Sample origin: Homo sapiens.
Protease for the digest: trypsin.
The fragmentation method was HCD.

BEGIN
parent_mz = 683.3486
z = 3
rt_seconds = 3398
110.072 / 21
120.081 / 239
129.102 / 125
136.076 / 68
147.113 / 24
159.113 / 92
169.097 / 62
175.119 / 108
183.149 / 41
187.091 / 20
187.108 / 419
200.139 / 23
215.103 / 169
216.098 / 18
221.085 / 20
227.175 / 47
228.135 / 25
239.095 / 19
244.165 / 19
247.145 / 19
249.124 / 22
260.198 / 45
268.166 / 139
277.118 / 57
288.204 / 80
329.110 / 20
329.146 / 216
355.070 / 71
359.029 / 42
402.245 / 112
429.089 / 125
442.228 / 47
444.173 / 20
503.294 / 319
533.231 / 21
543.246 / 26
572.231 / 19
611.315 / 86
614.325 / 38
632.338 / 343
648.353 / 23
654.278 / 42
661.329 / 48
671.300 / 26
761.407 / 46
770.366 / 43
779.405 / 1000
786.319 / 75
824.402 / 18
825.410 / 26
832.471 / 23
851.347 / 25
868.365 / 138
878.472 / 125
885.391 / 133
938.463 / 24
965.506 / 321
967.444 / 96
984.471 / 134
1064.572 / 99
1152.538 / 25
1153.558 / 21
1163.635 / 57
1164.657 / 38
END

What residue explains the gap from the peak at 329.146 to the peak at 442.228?
A residue mass of 113.084, that of leucine or isoleucine (L/I), matches the observed gap of 113.082.

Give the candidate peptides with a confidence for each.
DVNLDNDVVVSVFETNIR
Assignment confidence: 99%

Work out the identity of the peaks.
779.405	y6
187.108	a2
632.338	y5
965.506	y8
503.294	y4
120.081	imm F
329.146	b3
215.103	b2
868.365	b8-17
984.471	b9
885.391	b8
878.472	y7
402.245	y3
175.119	y1
1064.572	y9
967.444	b9-17
288.204	y2
786.319	b7
277.118	internal FE
1163.635	y10
442.228	b4
654.278	b6-17
614.325	y5-18
671.300	b6
228.135	internal NL
200.139	internal NL-28
249.124	internal FE-28
444.173	internal DNDV
247.145	internal VF
216.098	internal TN

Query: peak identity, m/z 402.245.
Assignment for m/z 402.245: y3, i.e. the last 3 residues (NIR), charge 1+.

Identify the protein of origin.
ER degradation-enhancing alpha-mannosidase-like protein 3 (EDEM3, Q9BZQ6), residues 133 to 150.

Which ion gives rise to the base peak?
The ion y6 accounts for m/z 779.405: the last 6 residues (FETNIR), charge 1+.